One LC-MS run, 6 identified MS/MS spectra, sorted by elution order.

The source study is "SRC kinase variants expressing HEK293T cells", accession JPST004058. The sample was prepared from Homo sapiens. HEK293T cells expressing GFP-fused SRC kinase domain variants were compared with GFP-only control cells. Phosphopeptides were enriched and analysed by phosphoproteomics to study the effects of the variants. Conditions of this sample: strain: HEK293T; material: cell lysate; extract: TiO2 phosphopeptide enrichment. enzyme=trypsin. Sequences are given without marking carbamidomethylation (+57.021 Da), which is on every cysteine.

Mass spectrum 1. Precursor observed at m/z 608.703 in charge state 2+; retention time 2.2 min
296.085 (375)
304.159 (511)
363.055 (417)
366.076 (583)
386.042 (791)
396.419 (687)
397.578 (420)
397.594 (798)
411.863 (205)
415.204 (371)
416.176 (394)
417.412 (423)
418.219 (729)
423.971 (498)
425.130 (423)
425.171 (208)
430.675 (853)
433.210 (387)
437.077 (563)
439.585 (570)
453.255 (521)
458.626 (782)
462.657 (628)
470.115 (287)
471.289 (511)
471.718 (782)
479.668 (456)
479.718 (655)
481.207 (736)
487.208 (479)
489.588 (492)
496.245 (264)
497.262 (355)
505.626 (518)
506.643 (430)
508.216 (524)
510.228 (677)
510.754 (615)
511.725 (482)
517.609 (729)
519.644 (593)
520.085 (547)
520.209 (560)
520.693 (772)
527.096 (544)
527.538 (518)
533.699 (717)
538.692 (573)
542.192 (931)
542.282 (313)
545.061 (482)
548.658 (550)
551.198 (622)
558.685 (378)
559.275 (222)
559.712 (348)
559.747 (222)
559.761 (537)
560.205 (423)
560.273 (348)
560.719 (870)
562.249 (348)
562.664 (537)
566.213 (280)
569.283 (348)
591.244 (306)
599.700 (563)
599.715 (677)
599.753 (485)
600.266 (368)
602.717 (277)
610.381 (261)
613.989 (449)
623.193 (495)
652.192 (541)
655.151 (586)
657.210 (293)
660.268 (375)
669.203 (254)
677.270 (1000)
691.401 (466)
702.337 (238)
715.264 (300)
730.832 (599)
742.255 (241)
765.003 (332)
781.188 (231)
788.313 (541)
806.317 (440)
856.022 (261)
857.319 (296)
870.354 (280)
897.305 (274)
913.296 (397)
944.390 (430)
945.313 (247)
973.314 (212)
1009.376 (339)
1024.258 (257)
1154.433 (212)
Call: QDS(+79.97)EDEEER
Posterior probability: 90%
Mods: phosphorylation on S3
Calculated monoisotopic mass: 1215.3929 Da
Cleavages seen: 6 of 8
Assigned peaks:
m/z 304.16: y2 +ER
m/z 433.21: y3 +E
m/z 562.25: y4 +E
m/z 677.27: y5 +D
m/z 806.32: y6 +E
m/z 973.31: y7 +S(+79.97)
m/z 655.15: b5
m/z 416.18: y3-NH3
m/z 788.31: y6-H2O
m/z 1024.26: b8-H2O
m/z 559.71: precursor-H3PO4 2+
m/z 599.70: precursor-H2O 2+

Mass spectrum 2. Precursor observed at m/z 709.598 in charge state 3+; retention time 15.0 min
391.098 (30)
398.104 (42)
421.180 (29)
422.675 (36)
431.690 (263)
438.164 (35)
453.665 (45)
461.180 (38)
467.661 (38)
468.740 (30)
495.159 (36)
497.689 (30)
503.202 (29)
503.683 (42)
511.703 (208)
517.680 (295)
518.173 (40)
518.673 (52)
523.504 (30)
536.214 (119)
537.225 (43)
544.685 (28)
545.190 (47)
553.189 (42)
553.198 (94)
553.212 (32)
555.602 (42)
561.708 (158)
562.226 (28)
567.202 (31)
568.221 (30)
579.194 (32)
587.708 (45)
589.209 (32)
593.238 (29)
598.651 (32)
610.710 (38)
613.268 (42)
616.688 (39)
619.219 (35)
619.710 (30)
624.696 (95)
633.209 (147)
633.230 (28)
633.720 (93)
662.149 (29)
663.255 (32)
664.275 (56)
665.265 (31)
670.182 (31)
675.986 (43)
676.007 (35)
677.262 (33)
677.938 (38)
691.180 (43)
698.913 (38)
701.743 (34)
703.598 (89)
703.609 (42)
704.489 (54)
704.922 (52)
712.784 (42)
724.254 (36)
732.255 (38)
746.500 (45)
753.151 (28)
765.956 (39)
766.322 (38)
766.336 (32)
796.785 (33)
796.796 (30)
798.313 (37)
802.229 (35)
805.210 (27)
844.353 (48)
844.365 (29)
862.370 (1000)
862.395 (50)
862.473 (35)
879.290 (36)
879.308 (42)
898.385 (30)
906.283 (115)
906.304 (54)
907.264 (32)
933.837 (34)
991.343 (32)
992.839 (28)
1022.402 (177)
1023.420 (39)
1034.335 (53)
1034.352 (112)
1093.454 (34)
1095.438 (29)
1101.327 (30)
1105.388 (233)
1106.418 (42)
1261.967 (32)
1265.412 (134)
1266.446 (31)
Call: KENCMY(+79.97)QACPTQDCNK
Posterior probability: 99%
Mods: phosphorylation on Y6
Calculated monoisotopic mass: 2125.7727 Da
Cleavages seen: 9 of 15
Assigned peaks:
m/z 421.18: y3 +CNK
m/z 536.21: y4 +D
m/z 664.28: y5 +Q
m/z 862.37: y7 +PT
m/z 431.69: y7 2+
m/z 1022.40: y8 +C
m/z 511.70: y8 2+
m/z 1093.45: y9 +A
m/z 663.26: b5
m/z 906.28: b6 +Y(+79.97)
m/z 1034.35: b7 +Q
m/z 517.68: b7 2+
m/z 1105.39: b8 +A
m/z 553.20: b8 2+
m/z 1265.41: b9 +C
m/z 633.21: b9 2+
m/z 732.26: b11 2+ +PT
m/z 933.84: b14 2+ +QDC
m/z 844.37: y7-H2O
m/z 724.25: y11-NH3 2+
m/z 991.34: y15-NH3 2+
m/z 544.69: b8-NH3 2+
m/z 624.70: b9-NH3 2+
m/z 703.60: precursor-H2O 3+

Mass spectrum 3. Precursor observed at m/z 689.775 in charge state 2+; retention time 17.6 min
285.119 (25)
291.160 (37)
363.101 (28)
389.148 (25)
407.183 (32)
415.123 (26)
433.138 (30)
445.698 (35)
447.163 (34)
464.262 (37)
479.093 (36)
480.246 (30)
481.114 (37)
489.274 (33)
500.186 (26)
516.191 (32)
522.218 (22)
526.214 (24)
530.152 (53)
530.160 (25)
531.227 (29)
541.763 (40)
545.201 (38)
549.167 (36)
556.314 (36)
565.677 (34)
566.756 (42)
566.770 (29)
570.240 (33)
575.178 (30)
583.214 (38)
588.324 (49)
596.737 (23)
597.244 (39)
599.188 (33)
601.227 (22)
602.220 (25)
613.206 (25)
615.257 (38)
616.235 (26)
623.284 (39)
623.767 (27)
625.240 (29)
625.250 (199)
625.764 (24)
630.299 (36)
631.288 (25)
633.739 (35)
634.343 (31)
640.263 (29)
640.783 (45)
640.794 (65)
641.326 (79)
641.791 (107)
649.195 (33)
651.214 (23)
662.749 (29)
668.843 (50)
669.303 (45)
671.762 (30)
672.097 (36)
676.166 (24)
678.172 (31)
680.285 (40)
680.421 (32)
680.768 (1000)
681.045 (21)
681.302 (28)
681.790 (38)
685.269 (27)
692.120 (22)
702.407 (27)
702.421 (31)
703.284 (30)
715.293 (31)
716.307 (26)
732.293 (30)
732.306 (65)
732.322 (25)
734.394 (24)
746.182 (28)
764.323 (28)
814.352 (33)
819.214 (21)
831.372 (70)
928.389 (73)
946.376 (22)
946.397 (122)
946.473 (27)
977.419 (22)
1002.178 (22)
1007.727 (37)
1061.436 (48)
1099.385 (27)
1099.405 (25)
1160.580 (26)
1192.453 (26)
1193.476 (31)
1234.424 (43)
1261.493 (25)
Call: EGMDDVY(+79.97)RADK
Posterior probability: 99%
Mods: phosphorylation on Y7
Calculated monoisotopic mass: 1377.5272 Da
Cleavages seen: 7 of 10
Assigned peaks:
m/z 489.27: y4
m/z 732.31: y5 +Y(+79.97)
m/z 831.37: y6 +V
m/z 946.40: y7 +D
m/z 1061.44: y8 +D
m/z 531.23: y8 2+
m/z 1192.45: y9 +M
m/z 596.74: y9 2+
m/z 625.25: y10 2+ +G
m/z 433.14: b4
m/z 715.29: y5-NH3
m/z 814.35: y6-NH3
m/z 407.18: y6-H2O 2+
m/z 928.39: y7-H2O
m/z 522.22: y8-H2O 2+
m/z 616.24: y10-H2O 2+
m/z 415.12: b4-H2O
m/z 530.15: b5-H2O
m/z 1099.39: b9-H2O
m/z 640.78: precursor-H3PO4 2+
m/z 680.77: precursor-H2O 2+
m/z 570.24: internal-VY(+79.97)RA

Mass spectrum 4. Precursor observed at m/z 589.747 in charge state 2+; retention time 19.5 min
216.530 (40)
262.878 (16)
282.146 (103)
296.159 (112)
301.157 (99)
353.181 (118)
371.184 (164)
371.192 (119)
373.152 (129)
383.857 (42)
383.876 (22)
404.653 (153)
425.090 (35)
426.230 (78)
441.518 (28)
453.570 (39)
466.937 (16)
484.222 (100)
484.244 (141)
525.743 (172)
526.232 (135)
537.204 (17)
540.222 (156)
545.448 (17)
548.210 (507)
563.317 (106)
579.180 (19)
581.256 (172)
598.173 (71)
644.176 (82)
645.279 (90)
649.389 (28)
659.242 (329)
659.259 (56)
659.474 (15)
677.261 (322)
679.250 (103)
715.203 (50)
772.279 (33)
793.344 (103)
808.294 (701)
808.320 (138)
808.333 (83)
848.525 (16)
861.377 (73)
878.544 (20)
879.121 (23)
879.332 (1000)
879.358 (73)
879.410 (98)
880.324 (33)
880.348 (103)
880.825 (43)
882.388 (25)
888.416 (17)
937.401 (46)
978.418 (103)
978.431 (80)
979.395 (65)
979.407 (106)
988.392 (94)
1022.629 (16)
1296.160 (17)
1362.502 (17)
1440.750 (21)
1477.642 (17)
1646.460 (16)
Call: EAVAMESY(+79.97)AK
Posterior probability: 99%
Mods: phosphorylation on Y8
Calculated monoisotopic mass: 1177.4726 Da
Cleavages seen: 4 of 9
Assigned peaks:
m/z 548.21: y4
m/z 677.26: y5 +E
m/z 808.29: y6 +M
m/z 404.65: y6 2+
m/z 879.33: y7 +A
m/z 371.19: b4
m/z 659.24: y5-H2O
m/z 282.15: b3-H2O
m/z 353.18: b4-H2O
m/z 484.22: b5-H2O

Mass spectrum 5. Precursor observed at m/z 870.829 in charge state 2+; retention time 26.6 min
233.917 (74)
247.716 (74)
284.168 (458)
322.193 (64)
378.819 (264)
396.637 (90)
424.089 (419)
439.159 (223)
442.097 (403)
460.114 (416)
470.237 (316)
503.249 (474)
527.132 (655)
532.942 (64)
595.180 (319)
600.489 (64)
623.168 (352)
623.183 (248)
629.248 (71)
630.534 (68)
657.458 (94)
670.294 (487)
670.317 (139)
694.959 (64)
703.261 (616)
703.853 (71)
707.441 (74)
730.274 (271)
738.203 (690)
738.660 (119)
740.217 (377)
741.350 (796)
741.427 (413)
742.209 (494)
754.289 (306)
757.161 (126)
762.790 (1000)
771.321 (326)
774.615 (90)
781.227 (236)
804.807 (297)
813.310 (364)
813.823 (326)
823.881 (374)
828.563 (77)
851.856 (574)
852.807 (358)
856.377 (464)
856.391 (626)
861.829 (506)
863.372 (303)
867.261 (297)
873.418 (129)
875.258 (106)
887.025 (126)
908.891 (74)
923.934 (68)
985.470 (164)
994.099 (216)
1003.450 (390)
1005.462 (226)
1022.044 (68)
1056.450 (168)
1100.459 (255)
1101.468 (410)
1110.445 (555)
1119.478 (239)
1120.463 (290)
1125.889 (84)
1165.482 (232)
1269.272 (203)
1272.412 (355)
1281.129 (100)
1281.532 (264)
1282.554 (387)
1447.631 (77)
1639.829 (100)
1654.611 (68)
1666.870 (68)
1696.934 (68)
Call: DTY(+79.97)YDFDAEAADHK
Posterior probability: 99%
Mods: phosphorylation on Y3
Calculated monoisotopic mass: 1739.6352 Da
Cleavages seen: 10 of 13
Assigned peaks:
m/z 284.17: y2 +HK
m/z 470.24: y4 +AD
m/z 670.32: y6 +EA
m/z 741.35: y7 +A
m/z 856.38: y8 +D
m/z 1003.45: y9 +F
m/z 1281.53: y11 +YD
m/z 762.79: y12 2+ +Y(+79.97)
m/z 813.31: y13 2+ +T
m/z 460.11: b3 +DTY(+79.97)
m/z 623.17: b4 +Y
m/z 738.20: b5 +D
m/z 1100.46: y10-H2O
m/z 1101.47: y10-NH3
m/z 754.29: y12-NH3 2+
m/z 804.81: y13-NH3 2+
m/z 442.10: b3-H2O
m/z 867.26: b6-H2O
m/z 595.18: a4
m/z 861.83: precursor-H2O 2+

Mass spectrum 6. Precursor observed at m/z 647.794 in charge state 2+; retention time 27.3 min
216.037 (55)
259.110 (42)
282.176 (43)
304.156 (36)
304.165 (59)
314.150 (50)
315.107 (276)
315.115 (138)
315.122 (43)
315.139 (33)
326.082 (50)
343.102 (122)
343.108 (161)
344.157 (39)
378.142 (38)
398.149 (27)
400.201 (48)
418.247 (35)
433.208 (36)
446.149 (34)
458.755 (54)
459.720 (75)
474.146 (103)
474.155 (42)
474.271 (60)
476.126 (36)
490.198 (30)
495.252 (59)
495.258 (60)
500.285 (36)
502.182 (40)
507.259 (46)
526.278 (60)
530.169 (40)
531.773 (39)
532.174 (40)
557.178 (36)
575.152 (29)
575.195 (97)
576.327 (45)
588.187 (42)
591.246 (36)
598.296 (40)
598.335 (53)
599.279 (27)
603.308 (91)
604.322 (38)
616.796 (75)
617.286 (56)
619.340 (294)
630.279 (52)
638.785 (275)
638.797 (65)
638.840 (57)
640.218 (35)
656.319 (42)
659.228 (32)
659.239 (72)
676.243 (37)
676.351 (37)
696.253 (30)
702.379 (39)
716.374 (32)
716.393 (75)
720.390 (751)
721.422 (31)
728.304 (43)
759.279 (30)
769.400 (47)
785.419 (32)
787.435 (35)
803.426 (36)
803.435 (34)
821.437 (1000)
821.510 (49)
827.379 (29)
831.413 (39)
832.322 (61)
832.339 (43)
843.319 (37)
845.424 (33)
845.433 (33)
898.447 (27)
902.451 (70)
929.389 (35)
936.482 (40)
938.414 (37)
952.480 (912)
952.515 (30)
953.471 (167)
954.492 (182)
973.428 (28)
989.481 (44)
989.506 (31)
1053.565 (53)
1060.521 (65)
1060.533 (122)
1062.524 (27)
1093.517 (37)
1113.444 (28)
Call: Y(+79.97)VMTTTTLER
Posterior probability: 99%
Mods: phosphorylation on Y1
Calculated monoisotopic mass: 1293.5676 Da
Cleavages seen: 6 of 9
Assigned peaks:
m/z 304.17: y2 +ER
m/z 619.34: y5 +TTL
m/z 720.39: y6 +T
m/z 821.44: y7 +T
m/z 952.48: y8 +M
m/z 526.28: y9 2+ +V
m/z 343.11: b2 +Y(+79.97)V
m/z 474.15: b3 +M
m/z 575.20: b4 +T
m/z 676.24: b5 +T
m/z 500.29: y4-H2O
m/z 702.38: y6-H2O
m/z 803.43: y7-H2O
m/z 759.28: b6-H2O
m/z 446.15: a3
m/z 638.79: precursor-H2O 2+